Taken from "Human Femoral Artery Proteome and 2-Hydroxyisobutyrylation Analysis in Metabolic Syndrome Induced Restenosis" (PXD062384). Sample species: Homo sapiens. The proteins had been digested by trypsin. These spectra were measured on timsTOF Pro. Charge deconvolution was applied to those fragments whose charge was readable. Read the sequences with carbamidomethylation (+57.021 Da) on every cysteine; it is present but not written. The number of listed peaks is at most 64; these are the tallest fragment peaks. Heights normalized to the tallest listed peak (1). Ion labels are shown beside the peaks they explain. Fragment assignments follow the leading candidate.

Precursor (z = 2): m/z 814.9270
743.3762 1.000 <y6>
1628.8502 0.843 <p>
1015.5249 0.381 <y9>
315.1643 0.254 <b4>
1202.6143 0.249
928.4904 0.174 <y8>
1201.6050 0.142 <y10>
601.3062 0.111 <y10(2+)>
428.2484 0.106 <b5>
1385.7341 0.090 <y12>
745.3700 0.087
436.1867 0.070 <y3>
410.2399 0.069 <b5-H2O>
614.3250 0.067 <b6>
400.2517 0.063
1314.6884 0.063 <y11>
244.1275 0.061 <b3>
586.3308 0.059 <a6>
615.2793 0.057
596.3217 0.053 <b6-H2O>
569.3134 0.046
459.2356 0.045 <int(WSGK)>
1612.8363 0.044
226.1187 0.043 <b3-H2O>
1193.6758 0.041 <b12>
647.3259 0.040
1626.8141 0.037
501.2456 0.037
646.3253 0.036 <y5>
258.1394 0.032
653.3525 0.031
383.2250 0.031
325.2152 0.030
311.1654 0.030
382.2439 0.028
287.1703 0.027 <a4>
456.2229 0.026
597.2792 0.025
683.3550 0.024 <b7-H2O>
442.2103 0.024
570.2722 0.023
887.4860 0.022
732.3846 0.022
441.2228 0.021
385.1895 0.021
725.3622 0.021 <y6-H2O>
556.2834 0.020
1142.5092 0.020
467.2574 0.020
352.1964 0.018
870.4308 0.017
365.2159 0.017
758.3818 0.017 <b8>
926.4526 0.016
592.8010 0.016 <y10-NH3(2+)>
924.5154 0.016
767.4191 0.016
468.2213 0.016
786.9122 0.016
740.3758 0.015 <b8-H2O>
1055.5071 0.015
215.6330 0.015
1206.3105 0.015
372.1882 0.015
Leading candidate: GSVAIWSGKPPICEK - near certain, 99%
PTMs: only the fixed ones | Formula: C73H117N19O21S | Monoisotopic mass: 1627.8392 Da | Mass error: +0.1 ppm | Protein match: Membrane cofactor protein (CD46, P15529) | Position in protein: 145-159